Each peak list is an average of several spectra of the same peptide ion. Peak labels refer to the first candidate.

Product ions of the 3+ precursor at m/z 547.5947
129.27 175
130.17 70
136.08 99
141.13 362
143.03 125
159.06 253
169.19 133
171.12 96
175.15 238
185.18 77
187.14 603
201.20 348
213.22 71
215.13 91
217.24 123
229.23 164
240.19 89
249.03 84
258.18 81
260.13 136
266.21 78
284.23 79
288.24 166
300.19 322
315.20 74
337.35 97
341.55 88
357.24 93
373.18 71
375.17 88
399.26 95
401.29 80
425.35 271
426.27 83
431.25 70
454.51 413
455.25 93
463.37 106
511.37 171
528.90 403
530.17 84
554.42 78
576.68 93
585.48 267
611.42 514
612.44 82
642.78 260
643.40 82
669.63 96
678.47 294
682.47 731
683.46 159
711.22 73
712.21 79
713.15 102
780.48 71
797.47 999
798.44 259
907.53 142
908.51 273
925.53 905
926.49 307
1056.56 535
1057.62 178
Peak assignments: y1 at 175.15, y2 at 288.24, y3 at 425.35, y3²⁺ at 213.22, y4 at 554.42, y5 at 611.42, y6 at 682.47, y7 at 797.47, y7²⁺ at 399.26, y8 at 925.53, y8²⁺ at 463.37, y9 at 1056.56, y9²⁺ at 528.90, y11²⁺ at 642.78, y12²⁺ at 678.47, b2 at 187.14, b4 at 357.24, y7-NH3 at 780.48, y8-H2O at 907.53, y8-NH3 at 908.51, b2-H2O at 169.19, a2 at 159.06, a3 at 258.18, y10²⁺ or b6 at 585.48, y3+i at 426.27, y5+i at 612.44, y6+i at 683.46, y7+i at 798.44, y8+i at 926.49, y9+i at 1057.62
Proposed sequence: ADVADLMQDAGEHLR
ID confidence: 99%

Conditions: Material from Zea mays was analysed. Ions fragmented via HCD. Fragments were measured at unit resolution, so match them within 0.5 m/z.